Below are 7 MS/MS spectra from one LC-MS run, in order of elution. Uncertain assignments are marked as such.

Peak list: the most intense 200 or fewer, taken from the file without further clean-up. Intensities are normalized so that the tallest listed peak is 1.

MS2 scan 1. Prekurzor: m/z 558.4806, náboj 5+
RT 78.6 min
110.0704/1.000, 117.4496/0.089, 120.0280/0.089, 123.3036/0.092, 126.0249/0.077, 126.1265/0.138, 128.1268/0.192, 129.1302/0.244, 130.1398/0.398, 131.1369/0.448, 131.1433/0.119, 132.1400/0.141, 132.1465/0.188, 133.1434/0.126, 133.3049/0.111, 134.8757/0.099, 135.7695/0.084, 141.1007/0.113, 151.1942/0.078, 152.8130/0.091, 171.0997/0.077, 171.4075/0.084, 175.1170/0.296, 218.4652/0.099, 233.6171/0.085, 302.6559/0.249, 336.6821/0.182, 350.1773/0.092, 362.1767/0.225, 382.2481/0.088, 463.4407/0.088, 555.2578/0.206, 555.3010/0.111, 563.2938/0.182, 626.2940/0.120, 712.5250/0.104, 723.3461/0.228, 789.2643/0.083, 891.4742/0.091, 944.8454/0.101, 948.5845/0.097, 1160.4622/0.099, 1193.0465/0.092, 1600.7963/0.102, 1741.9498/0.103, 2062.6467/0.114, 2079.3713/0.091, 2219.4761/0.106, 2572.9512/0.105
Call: (+304.21)-EEHSSK(+304.21)LQTS(+79.97)LHPAHQDR
Certainty: very low, 25%
Other contenders: (+304.21)-EEHS(+79.97)SK(+304.21)LQTSLHPAHQDR [very low, 25%]; (+304.21)-EEHSS(+79.97)K(+304.21)LQTSLHPAHQDR [very low, 20%]; (+304.21)-EEHSSK(+304.21)LQT(+79.97)SLHPAHQDR [very low, 15%]
Fragment ions under the best match: 110.0704 -> immonium H, 131.1369 -> reporter ion, 130.1398 -> reporter ion, 175.1170 -> y_1, 129.1302 -> reporter ion, 723.3461 -> y_6, 362.1767 -> y_6++, 555.2578 -> y_4, 128.1268 -> reporter ion, 132.1465 -> reporter ion, 563.2938 -> b_2, 132.1400 -> reporter ion, 126.1265 -> reporter ion, 133.1434 -> reporter ion, 626.2940 -> y_5, 131.1433 -> reporter ion

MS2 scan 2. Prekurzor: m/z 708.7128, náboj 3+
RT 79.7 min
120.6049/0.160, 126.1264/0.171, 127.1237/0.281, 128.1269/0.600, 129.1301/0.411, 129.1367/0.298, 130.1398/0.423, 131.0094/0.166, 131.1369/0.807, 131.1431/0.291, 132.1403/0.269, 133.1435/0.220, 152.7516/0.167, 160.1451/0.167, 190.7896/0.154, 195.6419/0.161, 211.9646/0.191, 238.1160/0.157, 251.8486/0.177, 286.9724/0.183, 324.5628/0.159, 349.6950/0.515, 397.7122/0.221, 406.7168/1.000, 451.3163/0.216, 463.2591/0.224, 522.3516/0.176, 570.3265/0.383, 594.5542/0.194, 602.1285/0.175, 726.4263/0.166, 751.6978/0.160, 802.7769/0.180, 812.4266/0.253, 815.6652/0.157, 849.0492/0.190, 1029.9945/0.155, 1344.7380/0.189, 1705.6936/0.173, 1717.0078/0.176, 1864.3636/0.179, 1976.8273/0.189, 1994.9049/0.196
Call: (+304.21)-GAHQNIIPAS(+79.97)TGAAK(+304.21)
Certainty: low, 45%
Other contenders: (+304.21)-GAHQNIIPAST(+79.97)GAAK(+304.21) [low, 45%]
Fragment ions under the best match: 406.7168 -> b_5++, 131.1369 -> reporter ion, 128.1269 -> reporter ion, 349.6950 -> b_4++, 130.1398 -> reporter ion, 129.1301 -> reporter ion, 570.3265 -> b_3, 129.1367 -> reporter ion, 131.1431 -> reporter ion, 127.1237 -> reporter ion, 132.1403 -> reporter ion, 812.4266 -> b_5, 463.2591 -> b_6++, 397.7122 -> b_5-H2O++, 133.1435 -> reporter ion, 451.3163 -> y_1, 522.3516 -> y_2, 126.1264 -> reporter ion

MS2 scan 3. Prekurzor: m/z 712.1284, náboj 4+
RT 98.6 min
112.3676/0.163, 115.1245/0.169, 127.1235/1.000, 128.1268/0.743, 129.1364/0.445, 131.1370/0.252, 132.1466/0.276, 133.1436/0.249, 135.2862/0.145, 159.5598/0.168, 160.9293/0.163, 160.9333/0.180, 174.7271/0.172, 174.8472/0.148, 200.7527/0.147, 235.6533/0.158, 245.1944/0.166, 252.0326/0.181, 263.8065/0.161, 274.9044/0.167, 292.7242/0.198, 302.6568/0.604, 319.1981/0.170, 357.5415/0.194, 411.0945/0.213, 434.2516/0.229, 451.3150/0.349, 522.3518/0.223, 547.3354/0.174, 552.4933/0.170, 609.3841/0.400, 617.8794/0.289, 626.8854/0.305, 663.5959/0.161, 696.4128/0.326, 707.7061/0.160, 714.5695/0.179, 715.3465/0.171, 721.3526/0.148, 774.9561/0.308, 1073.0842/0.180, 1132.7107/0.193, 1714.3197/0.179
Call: (+304.21)-ELVS(+79.97)SK(+304.21)VSGAQEM(+15.99)VSSAK(+304.21)
Certainty: low, 40%
Other contenders: (+304.21)-ELVSSK(+304.21)VS(+79.97)GAQEM(+15.99)VSSAK(+304.21) [very low, 30%]; (+304.21)-ELVSS(+79.97)K(+304.21)VSGAQEM(+15.99)VSSAK(+304.21) [very low, 20%]
Fragment ions under the best match: 127.1235 -> reporter ion, 128.1268 -> reporter ion, 129.1364 -> reporter ion, 609.3841 -> y_3, 451.3150 -> y_1, 696.4128 -> y_4, 774.9561 -> b_10-H3PO4++, 617.8794 -> b_6-H3PO4++, 132.1466 -> reporter ion, 131.1370 -> reporter ion, 133.1436 -> reporter ion, 434.2516 -> b_1, 522.3518 -> y_2, 547.3354 -> b_2

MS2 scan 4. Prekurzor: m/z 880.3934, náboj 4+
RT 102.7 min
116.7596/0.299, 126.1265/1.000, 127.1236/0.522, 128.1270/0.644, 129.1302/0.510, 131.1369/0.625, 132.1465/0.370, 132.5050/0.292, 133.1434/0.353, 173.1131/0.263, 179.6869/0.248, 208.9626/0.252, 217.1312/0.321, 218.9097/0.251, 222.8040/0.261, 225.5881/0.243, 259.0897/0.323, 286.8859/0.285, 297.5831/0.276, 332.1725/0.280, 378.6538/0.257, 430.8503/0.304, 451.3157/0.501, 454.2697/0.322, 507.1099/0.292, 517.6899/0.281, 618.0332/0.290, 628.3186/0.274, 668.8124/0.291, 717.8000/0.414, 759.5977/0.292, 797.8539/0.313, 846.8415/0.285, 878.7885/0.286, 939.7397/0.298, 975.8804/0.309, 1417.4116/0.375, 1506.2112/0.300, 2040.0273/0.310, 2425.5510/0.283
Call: (+304.21)-RSSTSGDT(+79.97)EEEEEEEVVPFSSDEQK(+304.21)
Certainty: very low, 20%
Other contenders: (+304.21)-RSSTS(+79.97)GDTEEEEEEEVVPFSSDEQK(+304.21) [very low, 15%]; (+304.21)-RSS(+79.97)TSGDTEEEEEEEVVPFSSDEQK(+304.21) [very low, 10%]; (+304.21)-RSST(+79.97)SGDTEEEEEEEVVPFSSDEQK(+304.21) [very low, 10%]
Fragment ions under the best match: 126.1265 -> reporter ion, 128.1270 -> reporter ion, 131.1369 -> reporter ion, 127.1236 -> reporter ion, 129.1302 -> reporter ion, 451.3157 -> y_1, 717.8000 -> b_10++, 132.1465 -> reporter ion, 133.1434 -> reporter ion, 797.8539 -> b_12-H3PO4++, 975.8804 -> b_14++, 668.8124 -> b_10-H3PO4++, 846.8415 -> b_12++

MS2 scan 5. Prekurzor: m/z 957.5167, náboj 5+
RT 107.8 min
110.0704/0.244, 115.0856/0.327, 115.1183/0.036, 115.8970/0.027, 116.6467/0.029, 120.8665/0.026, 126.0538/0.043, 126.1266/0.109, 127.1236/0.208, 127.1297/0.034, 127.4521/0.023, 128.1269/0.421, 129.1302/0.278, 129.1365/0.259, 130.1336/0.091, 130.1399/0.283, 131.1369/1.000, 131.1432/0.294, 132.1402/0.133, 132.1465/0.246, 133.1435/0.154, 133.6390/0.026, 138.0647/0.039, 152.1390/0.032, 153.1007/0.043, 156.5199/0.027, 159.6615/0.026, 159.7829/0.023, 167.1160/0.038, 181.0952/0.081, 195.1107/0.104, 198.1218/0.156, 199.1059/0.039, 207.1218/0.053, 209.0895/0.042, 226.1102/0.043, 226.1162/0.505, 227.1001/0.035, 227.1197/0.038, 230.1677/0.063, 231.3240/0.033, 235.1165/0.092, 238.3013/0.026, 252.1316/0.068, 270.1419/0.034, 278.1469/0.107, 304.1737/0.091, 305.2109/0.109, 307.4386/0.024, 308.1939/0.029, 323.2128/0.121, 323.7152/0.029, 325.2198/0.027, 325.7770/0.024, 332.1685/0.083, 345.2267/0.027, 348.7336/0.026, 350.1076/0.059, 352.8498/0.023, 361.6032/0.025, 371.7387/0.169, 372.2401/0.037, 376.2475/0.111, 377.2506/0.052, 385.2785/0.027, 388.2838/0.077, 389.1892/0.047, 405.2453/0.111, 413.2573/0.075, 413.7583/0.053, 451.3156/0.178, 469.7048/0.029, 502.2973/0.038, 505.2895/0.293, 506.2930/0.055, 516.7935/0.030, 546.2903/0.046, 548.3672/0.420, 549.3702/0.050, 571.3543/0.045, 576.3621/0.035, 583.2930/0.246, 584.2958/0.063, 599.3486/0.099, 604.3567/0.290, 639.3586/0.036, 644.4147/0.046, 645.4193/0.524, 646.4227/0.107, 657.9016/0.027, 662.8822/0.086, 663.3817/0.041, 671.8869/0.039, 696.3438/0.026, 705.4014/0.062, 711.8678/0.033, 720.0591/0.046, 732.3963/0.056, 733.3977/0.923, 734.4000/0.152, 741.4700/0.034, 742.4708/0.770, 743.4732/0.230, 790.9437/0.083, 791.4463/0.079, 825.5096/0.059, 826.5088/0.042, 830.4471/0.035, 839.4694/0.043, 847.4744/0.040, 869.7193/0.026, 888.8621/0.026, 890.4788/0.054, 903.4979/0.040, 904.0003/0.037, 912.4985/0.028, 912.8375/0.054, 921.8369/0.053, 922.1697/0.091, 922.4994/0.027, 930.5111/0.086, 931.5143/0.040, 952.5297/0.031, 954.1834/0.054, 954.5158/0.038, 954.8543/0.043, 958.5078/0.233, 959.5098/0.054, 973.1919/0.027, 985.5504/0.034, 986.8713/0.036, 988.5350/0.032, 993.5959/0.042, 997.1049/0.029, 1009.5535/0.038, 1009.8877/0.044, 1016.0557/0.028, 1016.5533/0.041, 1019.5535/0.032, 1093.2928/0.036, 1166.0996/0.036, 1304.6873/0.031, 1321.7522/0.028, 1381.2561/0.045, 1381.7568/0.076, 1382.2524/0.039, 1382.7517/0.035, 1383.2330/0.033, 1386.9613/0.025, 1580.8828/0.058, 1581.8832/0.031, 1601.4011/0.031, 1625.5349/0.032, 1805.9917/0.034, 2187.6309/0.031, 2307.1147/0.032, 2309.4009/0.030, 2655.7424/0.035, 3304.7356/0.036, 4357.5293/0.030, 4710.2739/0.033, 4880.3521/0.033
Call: (+304.21)-AEVEPQPQPEPTPVREEIK(+304.21)PPPPPLPPHPAT(+79.97)PPPK(+304.21)
Certainty: fairly high, 90%
PTMs: a TMTpro tag on the N-terminus, a TMTpro tag on K19, phosphorylation on T31 and a TMTpro tag on K35
Explained intensity: 72%
Fragment ions: 131.1369 -> reporter ion, 733.3977 -> b_4, 742.4708 -> y_4, 645.4193 -> y_3, 226.1162 -> internal-PQ, 128.1269 -> reporter ion, 548.3672 -> y_2, 131.1432 -> reporter ion, 505.2895 -> b_2, 604.3567 -> b_3, 130.1399 -> reporter ion, 129.1302 -> reporter ion, 129.1365 -> reporter ion, 132.1465 -> reporter ion, 110.0704 -> immonium H, 743.4732 -> y_4 13C, 127.1236 -> reporter ion, 451.3156 -> y_1, 371.7387 -> y_4++, 198.1218 -> internal-PQ-CO, 133.1435 -> reporter ion, 734.4000 -> b_4 13C, 132.1402 -> reporter ion, 323.2128 -> y_3++, 405.2453 -> internal-PPPL, 376.2475 -> b_1, 305.2109 -> intact tag, 126.1266 -> reporter ion, 646.4227 -> y_3 13C, 195.1107 -> internal-PP, 599.3486 -> internal-PPPPPL, 235.1165 -> internal-PH, 130.1336 -> reporter ion, 922.1697 -> b_19+++ 13C, 662.8822 -> y_10-H3PO4++, 332.1685 -> internal-PPH, 181.0952 -> internal-PT-H2O, 413.2573 -> y_5-H3PO4++, 705.4014 -> a_4, 350.1076 -> internal-PAT(+79.97), 825.5096 -> y_5-H3PO4, 506.2930 -> b_2 13C, 954.1834 -> b_20+++, 921.8369 -> b_19+++, 207.1218 -> internal-PH-CO, 413.7583 -> y_5-H3PO4++ 13C, 377.2506 -> b_1 13C, 549.3702 -> y_2 13C, 546.2903 -> y_7++, 954.8543 -> b_20+++ 13C2, 993.5959 -> y_7-H3PO4, 209.0895 -> internal-EP-H2O, 826.5088 -> y_5-H3PO4 13C, 663.3817 -> y_10-H3PO4++ 13C, 199.1059 -> internal-PT, 227.1197 -> internal-PQ 13C, 167.1160 -> internal-PP-CO, 954.5158 -> b_20+++ 13C, 502.2973 -> internal-PPPPL, 372.2401 -> y_4++ 13C, 639.3586 -> internal-PPLPPH, 1166.0996 -> b_18++, 576.3621 -> a_3, 227.1001 -> internal-EP, 830.4471 -> b_5, 127.1297 -> reporter ion, 711.8678 -> y_10++, 308.1939 -> internal-PPL, 323.7152 -> y_3++ 13C, 922.4994 -> b_19+++ 13C2

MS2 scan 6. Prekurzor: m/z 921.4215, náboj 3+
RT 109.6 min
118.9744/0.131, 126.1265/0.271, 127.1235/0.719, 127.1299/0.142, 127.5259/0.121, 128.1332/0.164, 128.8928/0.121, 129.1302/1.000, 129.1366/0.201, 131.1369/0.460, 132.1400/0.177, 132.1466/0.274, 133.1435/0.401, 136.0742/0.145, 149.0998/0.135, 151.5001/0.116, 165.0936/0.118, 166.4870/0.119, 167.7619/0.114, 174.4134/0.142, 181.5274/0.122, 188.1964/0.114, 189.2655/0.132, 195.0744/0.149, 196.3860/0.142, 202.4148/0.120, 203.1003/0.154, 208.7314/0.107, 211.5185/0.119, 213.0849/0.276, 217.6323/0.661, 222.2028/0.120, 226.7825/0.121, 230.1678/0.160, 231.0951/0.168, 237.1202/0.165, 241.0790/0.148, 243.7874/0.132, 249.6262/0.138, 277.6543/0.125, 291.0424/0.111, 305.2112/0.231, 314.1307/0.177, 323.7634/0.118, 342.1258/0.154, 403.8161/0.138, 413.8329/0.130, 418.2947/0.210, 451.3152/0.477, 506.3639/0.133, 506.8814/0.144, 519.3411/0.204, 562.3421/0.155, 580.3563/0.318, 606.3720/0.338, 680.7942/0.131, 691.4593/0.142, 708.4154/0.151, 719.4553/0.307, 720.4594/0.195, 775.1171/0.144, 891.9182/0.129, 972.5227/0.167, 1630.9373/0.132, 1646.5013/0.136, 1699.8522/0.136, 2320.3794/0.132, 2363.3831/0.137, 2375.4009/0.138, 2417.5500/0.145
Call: (+304.21)-LTSIGS(+79.97)DEDEETETYQEK(+304.21)
Certainty: medium, 80%
Other contenders: (+304.21)-LTSIGSDEDEET(+79.97)ETYQEK(+304.21) [very low, 10%]
Fragment ions under the best match: 129.1302 -> reporter ion, 127.1235 -> reporter ion, 451.3152 -> y_1, 131.1369 -> reporter ion, 133.1435 -> reporter ion, 606.3720 -> b_3, 580.3563 -> y_2, 719.4553 -> b_4, 132.1466 -> reporter ion, 126.1265 -> reporter ion, 305.2112 -> intact tag, 418.2947 -> b_1, 519.3411 -> b_2, 129.1366 -> reporter ion, 720.4594 -> b_4 13C, 132.1400 -> reporter ion, 972.5227 -> y_5, 128.1332 -> reporter ion, 562.3421 -> y_2-H2O, 708.4154 -> y_3, 136.0742 -> immonium Y, 691.4593 -> a_4, 127.1299 -> reporter ion

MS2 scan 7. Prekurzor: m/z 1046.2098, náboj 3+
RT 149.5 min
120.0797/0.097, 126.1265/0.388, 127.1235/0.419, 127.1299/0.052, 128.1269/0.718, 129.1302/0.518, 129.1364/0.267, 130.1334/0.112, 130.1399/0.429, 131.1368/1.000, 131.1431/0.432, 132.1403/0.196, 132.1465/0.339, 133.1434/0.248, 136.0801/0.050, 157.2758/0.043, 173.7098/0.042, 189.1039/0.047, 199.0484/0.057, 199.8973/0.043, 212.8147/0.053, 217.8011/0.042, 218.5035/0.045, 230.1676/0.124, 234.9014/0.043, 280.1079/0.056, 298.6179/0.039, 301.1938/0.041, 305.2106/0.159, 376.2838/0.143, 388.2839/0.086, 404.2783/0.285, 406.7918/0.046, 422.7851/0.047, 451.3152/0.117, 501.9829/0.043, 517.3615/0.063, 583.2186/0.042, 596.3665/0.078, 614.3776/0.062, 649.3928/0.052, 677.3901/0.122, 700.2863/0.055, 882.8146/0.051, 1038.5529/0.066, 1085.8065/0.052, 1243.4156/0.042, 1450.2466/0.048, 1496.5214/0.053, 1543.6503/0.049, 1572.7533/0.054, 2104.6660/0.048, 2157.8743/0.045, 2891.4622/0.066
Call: (+304.21)-VIC(+57.02)FVDVS(+79.97)TLNVEDK(+304.21)DYK(+304.21)
Certainty: low, 60%
Other contenders: (+304.21)-VIC(+57.02)FVDVST(+79.97)LNVEDK(+304.21)DYK(+304.21) [very low, 30%]
Fragment ions under the best match: 131.1368 -> reporter ion, 128.1269 -> reporter ion, 129.1302 -> reporter ion, 131.1431 -> reporter ion, 130.1399 -> reporter ion, 127.1235 -> reporter ion, 126.1265 -> reporter ion, 132.1465 -> reporter ion, 404.2783 -> b_1, 129.1364 -> reporter ion, 133.1434 -> reporter ion, 132.1403 -> reporter ion, 305.2106 -> intact tag, 376.2838 -> a_1, 677.3901 -> b_3, 451.3152 -> y_1, 130.1334 -> reporter ion, 120.0797 -> immonium F, 596.3665 -> y_2-H2O, 1038.5529 -> b_6, 517.3615 -> b_2, 614.3776 -> y_2, 649.3928 -> a_3, 127.1299 -> reporter ion

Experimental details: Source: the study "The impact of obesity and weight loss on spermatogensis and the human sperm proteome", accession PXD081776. Material from Homo sapiens was analysed. Obese participants were followed before and 3 and 6 months after bariatric surgery, and compared with normal-weight controls. Sperm and seminal fluid proteomes and phosphoproteomes were measured with TMT labelling. Sonication, trypsin digestion (S-trap), TMTpro labelling with global internal standard, Fe(III)-NTA phosphopeptide enrichment, high-pH fractionation, nanoLC (180 min gradient) on Q Exactive HF-X. The proteins were cleaved with trypsin. Tandem mass spectra were obtained by HCD.